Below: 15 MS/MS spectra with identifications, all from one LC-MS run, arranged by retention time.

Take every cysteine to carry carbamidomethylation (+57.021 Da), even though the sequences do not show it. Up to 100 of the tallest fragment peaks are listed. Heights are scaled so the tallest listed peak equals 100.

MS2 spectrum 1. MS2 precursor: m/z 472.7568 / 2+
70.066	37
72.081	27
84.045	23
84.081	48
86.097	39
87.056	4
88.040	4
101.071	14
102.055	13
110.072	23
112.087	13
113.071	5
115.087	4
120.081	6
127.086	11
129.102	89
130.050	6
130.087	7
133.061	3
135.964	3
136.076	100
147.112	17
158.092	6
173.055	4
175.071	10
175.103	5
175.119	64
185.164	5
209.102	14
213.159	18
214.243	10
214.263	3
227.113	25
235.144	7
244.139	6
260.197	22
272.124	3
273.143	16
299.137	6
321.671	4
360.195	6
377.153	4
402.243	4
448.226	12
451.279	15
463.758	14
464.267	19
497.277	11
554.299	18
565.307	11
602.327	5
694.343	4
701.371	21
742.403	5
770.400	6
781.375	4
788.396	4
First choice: SRFGPPQR
ID confidence: near certain, 99%
Runners-up: none
Modified residues: none
Elemental formula: C41H65N15O11
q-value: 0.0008
Peak labels:
175.119: y1
497.277: y4
554.299: y5
701.371: y6
244.139: b2
448.226: b4
273.143: b5++
321.671: b6++
770.400: b7
158.092: y1-NH3
227.113: b2-NH3
463.758: p-H2O++
70.066: immonium P
84.045: immonium Q-NH3
101.071: immonium Q
112.087: immonium R-NH3
120.081: immonium F

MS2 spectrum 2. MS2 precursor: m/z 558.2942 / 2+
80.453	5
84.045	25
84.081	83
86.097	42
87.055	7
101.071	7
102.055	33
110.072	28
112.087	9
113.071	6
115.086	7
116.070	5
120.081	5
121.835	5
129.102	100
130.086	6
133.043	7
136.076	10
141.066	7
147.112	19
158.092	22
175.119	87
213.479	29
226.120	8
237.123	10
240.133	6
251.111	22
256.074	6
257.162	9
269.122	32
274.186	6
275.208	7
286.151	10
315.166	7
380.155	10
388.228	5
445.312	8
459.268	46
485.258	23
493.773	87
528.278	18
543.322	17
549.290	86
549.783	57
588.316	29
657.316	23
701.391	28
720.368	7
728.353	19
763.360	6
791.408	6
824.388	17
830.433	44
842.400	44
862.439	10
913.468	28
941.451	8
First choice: ERELEANVR
ID confidence: near certain, 99%
Runners-up: none
Modified residues: none
Elemental formula: C45H78N16O17
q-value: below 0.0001
Peak labels:
175.119: y1
274.186: y2
388.228: y3
459.268: y4
588.316: y5
701.391: y6
830.433: y7
493.773: y8++
286.151: b2
528.278: b4
657.316: b5
728.353: b6
842.400: b7
941.451: b8
158.092: y1-NH3
257.162: y2-NH3
485.258: y8-NH3++
269.122: b2-NH3
824.388: b7-H2O
102.055: a1
913.468: a8
549.290: p-H2O++
549.783: p-NH3++
84.045: immonium E-H2O
86.097: immonium L/I
87.055: immonium N
112.087: immonium R-NH3

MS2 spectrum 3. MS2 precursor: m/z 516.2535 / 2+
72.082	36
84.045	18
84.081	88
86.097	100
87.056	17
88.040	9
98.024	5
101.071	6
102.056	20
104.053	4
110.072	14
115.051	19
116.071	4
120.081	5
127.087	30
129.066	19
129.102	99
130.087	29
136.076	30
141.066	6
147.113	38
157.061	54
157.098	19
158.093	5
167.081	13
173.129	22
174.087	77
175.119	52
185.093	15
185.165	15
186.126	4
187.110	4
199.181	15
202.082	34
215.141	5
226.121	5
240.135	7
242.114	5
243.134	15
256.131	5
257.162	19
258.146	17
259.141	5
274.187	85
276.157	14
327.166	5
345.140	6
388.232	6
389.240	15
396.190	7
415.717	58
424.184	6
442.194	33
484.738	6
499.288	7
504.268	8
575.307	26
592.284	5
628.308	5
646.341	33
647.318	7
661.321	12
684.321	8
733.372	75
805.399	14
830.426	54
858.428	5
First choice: NSPSAADIEK
ID confidence: near certain, 99%
Runners-up: none
Modified residues: none
Elemental formula: C42H70N12O18
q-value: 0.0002
Peak labels:
147.113: y1
276.157: y2
389.240: y3
504.268: y4
575.307: y5
646.341: y6
733.372: y7
830.426: y8
415.717: y8++
202.082: b2
129.102: y1-H2O
130.087: y1-NH3
258.146: y2-H2O
87.056: a1
174.087: a2
256.131: int(PSA)
327.166: int(PSAA)
345.140: int(SAAD)
442.194: int(PSAAD)
84.045: immonium E-H2O
84.081: immonium K-NH3
86.097: immonium L/I
88.040: immonium D
102.056: immonium E

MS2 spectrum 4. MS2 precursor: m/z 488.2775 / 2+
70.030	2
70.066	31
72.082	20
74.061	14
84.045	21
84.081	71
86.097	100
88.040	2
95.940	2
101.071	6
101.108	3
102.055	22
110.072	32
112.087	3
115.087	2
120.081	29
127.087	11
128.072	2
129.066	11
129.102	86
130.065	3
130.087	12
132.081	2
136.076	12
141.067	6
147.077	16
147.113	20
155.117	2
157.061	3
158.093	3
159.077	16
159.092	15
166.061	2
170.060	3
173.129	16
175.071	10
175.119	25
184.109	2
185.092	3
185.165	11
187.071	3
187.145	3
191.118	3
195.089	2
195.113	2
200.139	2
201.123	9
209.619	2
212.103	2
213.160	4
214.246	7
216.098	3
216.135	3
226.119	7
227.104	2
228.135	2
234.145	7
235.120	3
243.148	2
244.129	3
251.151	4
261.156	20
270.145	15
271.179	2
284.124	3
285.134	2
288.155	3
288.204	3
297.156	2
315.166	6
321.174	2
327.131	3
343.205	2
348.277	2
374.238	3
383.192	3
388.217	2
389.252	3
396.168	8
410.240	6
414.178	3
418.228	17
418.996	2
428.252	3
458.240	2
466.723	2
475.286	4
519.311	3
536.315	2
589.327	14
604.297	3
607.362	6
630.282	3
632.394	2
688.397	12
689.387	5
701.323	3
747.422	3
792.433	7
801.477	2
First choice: SSLVNTINK
ID confidence: near certain, 99%
Runners-up: none
Modified residues: none
Elemental formula: C41H74N12O15
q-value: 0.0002
Peak labels:
147.113: y1
261.156: y2
374.238: y3
475.286: y4
589.327: y5
688.397: y6
801.477: y7
175.071: b2
288.155: b3
129.102: y1-H2O
130.087: y1-NH3
244.129: y2-NH3
157.061: b2-H2O
270.145: b3-H2O
147.077: a2
297.156: int(VNT-H2O)
315.166: int(VNT)
428.252: int(LVNT)
72.082: immonium V
74.061: immonium T
84.081: immonium K-NH3
86.097: immonium L/I
101.108: immonium K
Another precursor seems to contribute: EFHLNDTGEPSSK (3+, m/z 487.56): y2 234.145, y3 321.174, b3 414.178, y4 418.228, y6 604.297

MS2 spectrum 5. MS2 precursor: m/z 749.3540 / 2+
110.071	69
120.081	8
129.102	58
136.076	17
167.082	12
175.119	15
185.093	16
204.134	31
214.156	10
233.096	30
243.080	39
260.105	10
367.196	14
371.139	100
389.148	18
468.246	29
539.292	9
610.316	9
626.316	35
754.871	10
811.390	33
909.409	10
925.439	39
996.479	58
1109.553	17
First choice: EMQLANGQSATYGK
ID confidence: near certain, 99%
Runners-up: none
Modified residues: none
Elemental formula: C62H100N18O23S
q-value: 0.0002
Peak labels:
204.134: y2
367.196: y3
468.246: y4
539.292: y5
626.316: y6
811.390: y8
925.439: y9
996.479: y10
1109.553: y11
389.148: b3
129.102: y1-H2O
610.316: y12-H2O++
243.080: b2-H2O
371.139: b3-H2O
233.096: a2
260.105: int(MQ)
136.076: immonium Y

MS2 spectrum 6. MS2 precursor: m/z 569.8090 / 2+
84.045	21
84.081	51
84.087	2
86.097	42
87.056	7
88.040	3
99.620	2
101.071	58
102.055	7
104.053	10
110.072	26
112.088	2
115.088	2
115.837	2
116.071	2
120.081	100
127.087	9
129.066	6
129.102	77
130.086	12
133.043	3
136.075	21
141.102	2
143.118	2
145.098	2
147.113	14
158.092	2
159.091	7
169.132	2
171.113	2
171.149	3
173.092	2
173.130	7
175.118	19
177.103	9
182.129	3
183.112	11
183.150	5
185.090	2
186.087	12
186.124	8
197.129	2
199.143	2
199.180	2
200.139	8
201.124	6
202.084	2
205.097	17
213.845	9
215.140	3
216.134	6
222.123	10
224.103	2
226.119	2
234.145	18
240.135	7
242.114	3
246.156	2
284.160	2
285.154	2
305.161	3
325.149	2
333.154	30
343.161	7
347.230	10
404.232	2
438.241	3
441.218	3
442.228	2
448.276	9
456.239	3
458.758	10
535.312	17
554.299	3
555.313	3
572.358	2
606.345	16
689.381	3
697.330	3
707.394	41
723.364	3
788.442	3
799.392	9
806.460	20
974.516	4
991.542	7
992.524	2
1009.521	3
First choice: FGQVTASTLSK
ID confidence: near certain, 99%
Runners-up: none
Modified residues: none
Elemental formula: C50H83N13O17
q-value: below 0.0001
Peak labels:
147.113: y1
234.145: y2
347.230: y3
448.276: y4
535.312: y5
606.345: y6
707.394: y7
806.460: y8
991.542: y10
205.097: b2
333.154: b3
129.102: y1-H2O
130.086: y1-NH3
216.134: y2-H2O
689.381: y7-H2O
458.758: y9-H2O++
974.516: y10-NH3
177.103: a2
305.161: a3
145.098: int(TA-CO)
158.092: int(GQ-CO)
173.092: int(TA)
173.130: int(VT-CO)
183.112: int(VT-H2O)
186.087: int(GQ)
197.129: int(TL-H2O)
201.124: int(VT)
215.140: int(TL)
285.154: int(GQV)
84.045: immonium Q-NH3
84.081: immonium K-NH3
86.097: immonium L/I
101.071: immonium Q
120.081: immonium F

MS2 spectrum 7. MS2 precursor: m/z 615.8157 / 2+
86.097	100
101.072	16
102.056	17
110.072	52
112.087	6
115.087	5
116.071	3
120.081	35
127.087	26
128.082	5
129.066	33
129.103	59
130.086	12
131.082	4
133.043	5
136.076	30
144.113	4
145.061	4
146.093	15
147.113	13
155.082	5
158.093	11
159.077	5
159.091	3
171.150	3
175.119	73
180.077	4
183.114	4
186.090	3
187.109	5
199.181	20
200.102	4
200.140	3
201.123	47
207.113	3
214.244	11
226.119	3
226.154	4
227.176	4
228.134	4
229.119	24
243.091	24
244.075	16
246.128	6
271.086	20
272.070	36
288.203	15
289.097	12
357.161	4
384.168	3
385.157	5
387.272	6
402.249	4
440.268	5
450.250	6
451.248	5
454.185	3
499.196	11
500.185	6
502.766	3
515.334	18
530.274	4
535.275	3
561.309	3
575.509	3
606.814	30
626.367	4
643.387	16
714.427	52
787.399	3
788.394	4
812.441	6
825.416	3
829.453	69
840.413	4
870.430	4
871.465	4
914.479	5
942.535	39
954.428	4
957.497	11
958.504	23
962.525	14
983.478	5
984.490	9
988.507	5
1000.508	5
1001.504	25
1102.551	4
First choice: QCIDAQQVLR
ID confidence: near certain, 99%
Runners-up: none
Modified residues: only the fixed ones
Elemental formula: C50H87N17O17S
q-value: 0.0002
Peak labels:
175.119: y1
288.203: y2
387.272: y3
515.334: y4
643.387: y5
714.427: y6
829.453: y7
942.535: y8
289.097: b2
158.093: y1-NH3
626.367: y5-NH3
271.086: b2-H2O
272.070: b2-NH3
384.168: b3-H2O
385.157: b3-NH3
499.196: b4-H2O
500.185: b4-NH3
101.072: a1
606.814: p-H2O++
200.102: int(AQ)
200.140: int(QV-CO)
201.123: int(ID-CO)
228.134: int(QV)
229.119: int(ID)
86.097: immonium L/I
112.087: immonium R-NH3
133.043: immonium C(cam)

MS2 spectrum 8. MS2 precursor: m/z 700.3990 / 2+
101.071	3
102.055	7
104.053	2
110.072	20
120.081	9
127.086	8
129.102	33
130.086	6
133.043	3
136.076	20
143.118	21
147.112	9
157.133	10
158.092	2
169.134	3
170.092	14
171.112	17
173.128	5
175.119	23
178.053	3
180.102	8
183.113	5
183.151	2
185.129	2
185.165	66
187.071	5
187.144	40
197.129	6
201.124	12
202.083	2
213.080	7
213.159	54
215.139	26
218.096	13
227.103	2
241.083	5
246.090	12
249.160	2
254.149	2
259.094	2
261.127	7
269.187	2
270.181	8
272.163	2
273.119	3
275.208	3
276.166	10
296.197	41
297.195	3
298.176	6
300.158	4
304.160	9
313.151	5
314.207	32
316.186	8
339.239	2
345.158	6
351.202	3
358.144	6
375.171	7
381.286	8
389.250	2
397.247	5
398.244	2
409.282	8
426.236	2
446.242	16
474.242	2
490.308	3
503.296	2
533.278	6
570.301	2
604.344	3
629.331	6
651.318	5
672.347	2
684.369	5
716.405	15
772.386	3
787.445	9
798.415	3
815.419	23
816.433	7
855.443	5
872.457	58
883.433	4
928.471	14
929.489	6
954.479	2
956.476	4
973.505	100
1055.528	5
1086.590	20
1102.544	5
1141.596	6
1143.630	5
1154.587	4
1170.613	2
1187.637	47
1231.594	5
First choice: IVTITGNPTNITR
ID confidence: near certain, 99%
Runners-up: none
Modified residues: none
Elemental formula: C60H106N18O20
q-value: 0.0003
Peak labels:
175.119: y1
276.166: y2
389.250: y3
503.296: y4
604.344: y5
351.202: y6++
872.457: y8
973.505: y9
1086.590: y10
1187.637: y11
213.159: b2
314.207: b3
158.092: y1-NH3
684.369: y6-NH3
798.415: y7-NH3
956.476: y9-NH3
1170.613: y11-NH3
296.197: b3-H2O
409.282: b4-H2O
185.165: a2
173.128: int(VT-CO)
183.113: int(VT-H2O)
187.144: int(TI-CO)
197.129: int(TI-H2O)
201.124: int(VT)
215.139: int(TI)
273.119: int(TGN)
298.176: int(TIT-H2O)
313.151: int(NPT)
316.186: int(TIT)
426.236: int(PTNI)

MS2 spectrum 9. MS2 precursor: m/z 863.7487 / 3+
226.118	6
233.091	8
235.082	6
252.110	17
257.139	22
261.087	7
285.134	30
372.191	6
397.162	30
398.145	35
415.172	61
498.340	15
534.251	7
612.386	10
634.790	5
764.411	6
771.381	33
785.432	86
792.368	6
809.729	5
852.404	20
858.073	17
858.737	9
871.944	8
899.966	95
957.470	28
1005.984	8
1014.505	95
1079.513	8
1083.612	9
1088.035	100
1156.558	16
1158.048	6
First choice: YNHFNDGGDCGLRETQINPLLR
ID confidence: very likely, 90%
Runners-up: none
Modified residues: only the fixed ones
Elemental formula: C110H169N35O36S
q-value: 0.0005
Peak labels:
498.340: y4
612.386: y5
1083.612: y9
785.432: y13++
899.966: y16++
957.470: y17++
1014.505: y18++
1088.035: y19++
1156.558: y20++
771.381: y20+++
415.172: b3
1005.984: y18-NH3++
1079.513: y19-NH3++
261.087: b2-NH3
397.162: b3-H2O
398.145: b3-NH3
858.073: p-NH3+++
252.110: int(NH)
257.139: int(HF-CO)
285.134: int(HF)

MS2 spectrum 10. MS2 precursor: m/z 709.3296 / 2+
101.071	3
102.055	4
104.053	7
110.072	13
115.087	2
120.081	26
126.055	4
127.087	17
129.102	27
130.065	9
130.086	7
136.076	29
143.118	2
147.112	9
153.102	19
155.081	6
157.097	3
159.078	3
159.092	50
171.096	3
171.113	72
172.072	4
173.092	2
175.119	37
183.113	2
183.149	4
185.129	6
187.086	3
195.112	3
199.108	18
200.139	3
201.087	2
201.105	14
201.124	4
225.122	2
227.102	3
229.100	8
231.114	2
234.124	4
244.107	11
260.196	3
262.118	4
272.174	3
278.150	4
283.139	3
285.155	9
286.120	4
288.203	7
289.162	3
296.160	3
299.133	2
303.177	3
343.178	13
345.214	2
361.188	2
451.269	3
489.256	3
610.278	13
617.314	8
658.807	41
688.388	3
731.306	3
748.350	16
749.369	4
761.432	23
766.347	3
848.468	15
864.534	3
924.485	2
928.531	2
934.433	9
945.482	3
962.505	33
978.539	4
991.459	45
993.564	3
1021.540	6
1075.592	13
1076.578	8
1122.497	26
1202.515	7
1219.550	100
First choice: TPPMGWMQWQR
ID confidence: near certain, 99%
Runners-up: none
Modified residues: none
Elemental formula: C64H92N18O15S2
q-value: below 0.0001
Peak labels:
175.119: y1
303.177: y2
489.256: y3
617.314: y4
748.350: y5
934.433: y6
991.459: y7
1122.497: y8
1219.550: y9
610.278: y9++
658.807: y10++
199.108: b2
296.160: b3
1202.515: y9-NH3
278.150: b3-H2O
171.113: a2
195.112: int(PP)
201.105: int(PM-CO)
229.100: int(PM)
244.107: int(GW)
286.120: int(PMG)
101.071: immonium Q
104.053: immonium M
159.092: immonium W
Another precursor seems to contribute: VGWLNSPNVYIR (2+, m/z 709.38): b2 157.097, y2 288.203, b3 343.178, y3 451.269, y6 761.432, y8 962.505, y9 1075.592

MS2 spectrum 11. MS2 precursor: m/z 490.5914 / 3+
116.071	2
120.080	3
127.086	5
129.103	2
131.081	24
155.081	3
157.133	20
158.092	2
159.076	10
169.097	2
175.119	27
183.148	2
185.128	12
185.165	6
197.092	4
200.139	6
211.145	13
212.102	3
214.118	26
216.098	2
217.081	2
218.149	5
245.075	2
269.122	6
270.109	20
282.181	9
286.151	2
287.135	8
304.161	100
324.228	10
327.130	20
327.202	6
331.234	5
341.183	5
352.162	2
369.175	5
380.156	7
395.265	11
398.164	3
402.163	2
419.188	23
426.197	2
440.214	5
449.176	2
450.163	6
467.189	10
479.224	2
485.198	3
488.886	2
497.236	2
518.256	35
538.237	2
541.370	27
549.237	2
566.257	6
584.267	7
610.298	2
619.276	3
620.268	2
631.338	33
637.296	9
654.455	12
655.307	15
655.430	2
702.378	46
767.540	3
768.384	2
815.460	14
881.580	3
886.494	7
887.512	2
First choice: SAGPGDVAIALVDER
ID confidence: near certain, 99%
Runners-up: none
Modified residues: none
Elemental formula: C62H104N18O23
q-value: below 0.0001
Peak labels:
175.119: y1
304.161: y2
419.188: y3
518.256: y4
631.338: y5
702.378: y6
815.460: y7
886.494: y8
159.076: b2
216.098: b3
485.198: b6
584.267: b7
655.307: b8
768.384: b9
158.092: y1-NH3
286.151: y2-H2O
287.135: y2-NH3
402.163: y3-NH3
352.162: b5-H2O
467.189: b6-H2O
566.257: b7-H2O
637.296: b8-H2O
131.081: a2
127.086: int(GP-CO)
155.081: int(GP)
157.133: int(AI-CO)
185.128: int(AI)
212.102: int(GPG)
217.081: int(DE-CO)
245.075: int(DE)
270.109: int(PGD)
327.130: int(GPGD)
369.175: int(PGDV)
440.214: int(PGDVA)

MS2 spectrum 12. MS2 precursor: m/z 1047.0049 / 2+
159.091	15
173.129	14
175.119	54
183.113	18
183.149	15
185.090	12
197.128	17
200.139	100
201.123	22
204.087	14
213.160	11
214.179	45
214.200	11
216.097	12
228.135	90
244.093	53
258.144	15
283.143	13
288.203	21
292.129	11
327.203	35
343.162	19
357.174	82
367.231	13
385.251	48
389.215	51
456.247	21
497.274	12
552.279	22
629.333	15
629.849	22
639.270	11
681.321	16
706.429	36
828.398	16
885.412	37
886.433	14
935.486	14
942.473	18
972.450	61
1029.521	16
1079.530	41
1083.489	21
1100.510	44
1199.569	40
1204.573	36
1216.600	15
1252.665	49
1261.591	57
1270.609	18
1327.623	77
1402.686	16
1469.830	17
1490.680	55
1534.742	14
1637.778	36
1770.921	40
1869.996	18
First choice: IDQVFYGAVQSGFEYGGQK
ID confidence: near certain, 99%
Runners-up: none
Modified residues: none
Elemental formula: C96H137N23O30
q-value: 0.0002
Peak labels:
389.215: y4
552.279: y5
681.321: y6
828.398: y7
885.412: y8
972.450: y9
1100.510: y10
1199.569: y11
1270.609: y12
1327.623: y13
1490.680: y14
1637.778: y15
357.174: b3
456.247: b4
258.144: y2-NH3
1083.489: y10-NH3
201.123: a2
228.135: int(GAV)
292.129: int(YGA)
343.162: int(DQV)

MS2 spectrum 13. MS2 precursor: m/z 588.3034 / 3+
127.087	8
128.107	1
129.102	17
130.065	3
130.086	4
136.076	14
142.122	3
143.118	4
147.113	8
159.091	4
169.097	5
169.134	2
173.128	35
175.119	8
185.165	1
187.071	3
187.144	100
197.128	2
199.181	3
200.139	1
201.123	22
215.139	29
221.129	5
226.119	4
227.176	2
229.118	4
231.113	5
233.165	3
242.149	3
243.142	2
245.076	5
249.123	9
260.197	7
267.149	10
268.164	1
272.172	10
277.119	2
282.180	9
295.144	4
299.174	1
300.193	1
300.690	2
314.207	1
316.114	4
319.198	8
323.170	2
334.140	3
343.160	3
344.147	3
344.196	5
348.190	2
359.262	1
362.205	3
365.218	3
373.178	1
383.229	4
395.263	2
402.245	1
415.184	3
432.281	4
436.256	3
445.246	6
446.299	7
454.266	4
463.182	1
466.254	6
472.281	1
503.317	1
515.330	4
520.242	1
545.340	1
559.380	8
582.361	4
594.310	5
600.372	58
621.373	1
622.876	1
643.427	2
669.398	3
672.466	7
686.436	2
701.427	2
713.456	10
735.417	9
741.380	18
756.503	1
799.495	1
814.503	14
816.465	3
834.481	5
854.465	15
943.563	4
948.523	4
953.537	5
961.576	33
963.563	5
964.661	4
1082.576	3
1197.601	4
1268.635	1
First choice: SLFFADEVIFQGHPR
ID confidence: near certain, 99%
Runners-up: none
Modified residues: none
Elemental formula: C83H119N21O22
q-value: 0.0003
Peak labels:
175.119: y1
272.172: y2
466.254: y4
594.310: y5
741.380: y6
854.465: y7
953.537: y8
1082.576: y9
1197.601: y10
1268.635: y11
201.123: b2
348.190: b3
173.128: a2

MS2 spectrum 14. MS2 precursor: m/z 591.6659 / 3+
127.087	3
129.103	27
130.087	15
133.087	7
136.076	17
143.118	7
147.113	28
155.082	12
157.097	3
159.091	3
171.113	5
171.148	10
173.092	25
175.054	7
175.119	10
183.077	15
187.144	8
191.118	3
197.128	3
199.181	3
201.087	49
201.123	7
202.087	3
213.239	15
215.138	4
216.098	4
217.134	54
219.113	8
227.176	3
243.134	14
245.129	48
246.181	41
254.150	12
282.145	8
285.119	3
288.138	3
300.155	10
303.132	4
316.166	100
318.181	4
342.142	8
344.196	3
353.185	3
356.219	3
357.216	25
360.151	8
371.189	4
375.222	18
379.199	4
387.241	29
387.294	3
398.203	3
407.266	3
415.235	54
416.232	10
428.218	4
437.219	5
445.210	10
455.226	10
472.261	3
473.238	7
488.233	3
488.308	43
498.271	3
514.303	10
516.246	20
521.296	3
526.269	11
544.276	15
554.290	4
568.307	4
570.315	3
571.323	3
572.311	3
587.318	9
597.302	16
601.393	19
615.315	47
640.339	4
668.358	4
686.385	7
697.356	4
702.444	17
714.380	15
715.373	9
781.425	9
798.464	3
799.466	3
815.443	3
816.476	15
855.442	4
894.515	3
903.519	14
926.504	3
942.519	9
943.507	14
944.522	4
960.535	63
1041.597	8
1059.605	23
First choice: EAVPFAVVGSNTIIEVK
ID confidence: near certain, 99%
Runners-up: none
Modified residues: none
Elemental formula: C81H133N19O25
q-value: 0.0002
Peak labels:
147.113: y1
246.181: y2
375.222: y3
488.308: y4
601.393: y5
702.444: y6
816.476: y7
903.519: y8
960.535: y9
1059.605: y10
201.087: b2
300.155: b3
544.276: b5
615.315: b6
714.380: b7
129.103: y1-H2O
130.087: y1-NH3
357.216: y3-H2O
798.464: y7-H2O
942.519: y9-H2O
943.507: y9-NH3
472.261: y9-NH3++
1041.597: y10-H2O
521.296: y10-H2O++
571.323: y11-NH3++
183.077: b2-H2O
282.145: b3-H2O
379.199: b4-H2O
526.269: b5-H2O
597.302: b6-H2O
173.092: a2
587.318: a6
686.385: a7
143.118: int(AV-CO)
157.097: int(VG)
171.113: int(AV)
187.144: int(TI-CO)
191.118: int(FA-CO)
197.128: int(VP)
199.181: int(II-CO)
215.138: int(TI)
216.098: int(NT)
217.134: int(PF-CO)
219.113: int(FA)
227.176: int(II)
243.134: int(IE)
245.129: int(PF)
285.119: int(SNT-H2O)
303.132: int(SNT)
316.166: int(PFA)
318.181: int(FAV)
344.196: int(VPF)
356.219: int(IIE)
360.151: int(GSNT)
415.235: int(AVPF)
514.303: int(PFAVV)
799.466: y7-H2O M+1

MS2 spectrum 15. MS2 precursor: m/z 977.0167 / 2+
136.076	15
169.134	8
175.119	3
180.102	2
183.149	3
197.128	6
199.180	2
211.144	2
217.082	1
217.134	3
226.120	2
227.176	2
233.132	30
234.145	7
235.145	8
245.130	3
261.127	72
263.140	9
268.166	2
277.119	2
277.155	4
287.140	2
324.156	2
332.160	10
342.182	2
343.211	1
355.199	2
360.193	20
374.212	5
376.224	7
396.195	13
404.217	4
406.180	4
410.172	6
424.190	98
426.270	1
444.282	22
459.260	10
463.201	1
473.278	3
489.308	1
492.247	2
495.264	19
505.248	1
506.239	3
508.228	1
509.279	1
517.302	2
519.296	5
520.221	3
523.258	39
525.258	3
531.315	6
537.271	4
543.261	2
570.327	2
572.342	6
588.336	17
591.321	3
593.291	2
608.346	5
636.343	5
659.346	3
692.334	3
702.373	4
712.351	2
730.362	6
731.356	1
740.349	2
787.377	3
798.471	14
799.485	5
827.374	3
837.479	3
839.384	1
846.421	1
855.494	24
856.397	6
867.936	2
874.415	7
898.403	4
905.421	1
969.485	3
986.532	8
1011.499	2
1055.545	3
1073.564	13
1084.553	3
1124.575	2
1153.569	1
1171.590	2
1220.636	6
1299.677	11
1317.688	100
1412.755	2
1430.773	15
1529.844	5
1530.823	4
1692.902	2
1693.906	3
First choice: M(+15.99)LYVIPFSMGPIGSPLSK
ID confidence: near certain, 99%
Runners-up: none
Modified residues: oxidation on M1
Elemental formula: C91H145N19O24S2
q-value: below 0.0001
Peak labels:
234.145: y2
444.282: y4
531.315: y5
588.336: y6
798.471: y8
855.494: y9
986.532: y10
1073.564: y11
1220.636: y12
1317.688: y13
659.346: y13++
1430.773: y14
1529.844: y15
1692.902: y16
261.127: b2
424.190: b3
523.258: b4
636.343: b5
426.270: y4-H2O
570.327: y6-H2O
837.479: y9-H2O
1299.677: y13-H2O
1412.755: y14-H2O
197.128: b2-CH4SO
360.193: b3-CH4SO
406.180: b3-H2O
459.260: b4-CH4SO
505.248: b4-H2O
572.342: b5-CH4SO
233.132: a2
396.195: a3
495.264: a4
608.346: a5
183.149: int(IP-CO)
211.144: int(IP)
217.134: int(PF-CO)
235.145: int(YV-CO)
245.130: int(PF)
263.140: int(YV)
268.166: int(GPI)
277.155: int(LY)
332.160: int(PFS)
355.199: int(PIGS)
376.224: int(LYV)
463.201: int(PFSM)
473.278: int(YVIP)
489.308: int(LYVI)
520.221: int(PFSMG)
136.076: immonium Y
1693.906: y16 M+1

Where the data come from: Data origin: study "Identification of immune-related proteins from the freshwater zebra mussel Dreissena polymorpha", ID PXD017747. Derived from Dreissena polymorpha. Digestion protease: trypsin. Mass spectrometer used: Q Exactive HF.